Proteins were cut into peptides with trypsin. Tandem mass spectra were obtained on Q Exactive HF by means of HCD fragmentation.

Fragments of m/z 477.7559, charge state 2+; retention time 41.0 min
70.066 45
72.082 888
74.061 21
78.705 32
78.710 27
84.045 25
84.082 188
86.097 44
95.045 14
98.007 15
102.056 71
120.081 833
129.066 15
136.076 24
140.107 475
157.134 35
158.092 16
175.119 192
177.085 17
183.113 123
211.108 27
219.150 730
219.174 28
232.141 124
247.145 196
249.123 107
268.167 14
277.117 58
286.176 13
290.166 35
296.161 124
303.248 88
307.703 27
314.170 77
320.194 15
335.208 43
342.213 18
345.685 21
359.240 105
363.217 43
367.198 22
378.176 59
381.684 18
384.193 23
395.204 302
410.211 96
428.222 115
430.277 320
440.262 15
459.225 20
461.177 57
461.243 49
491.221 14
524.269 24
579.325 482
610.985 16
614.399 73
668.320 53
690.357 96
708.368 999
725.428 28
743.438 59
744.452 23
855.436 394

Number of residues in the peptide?
The peptide is 7 residues long.

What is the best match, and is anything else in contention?
1. VFEK(prop)YGR: 90%

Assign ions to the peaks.
- 72.08: immonium V
- 84.05: immonium E-H2O
- 102.06: immonium E
- 120.08: immonium F
- 136.08: immonium Y
- 158.09: y1-NH3
- 175.12: y1
- 219.15: a2
- 232.14: y2
- 247.15: b2
- 249.12: int. FE-CO
- 277.12: int. FE
- 286.18: int. EK(prop)-CO
- 290.17: y4++
- 296.16: int. EK(prop)-H2O
- 314.17: int. EK(prop)
- 345.69: y5-H2O++
- 378.18: y3-NH3
- 395.20: y3
- 428.22: y6++
- 461.24: int. FEK(prop)
- 579.33: y4
- 690.36: y5-H2O
- 708.37: y5
- 855.44: y6

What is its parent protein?
Serine/arginine-rich splicing factor 2 (SRSF2, Q01130), residues 33 to 39; it is shared, with other genes numbering 1.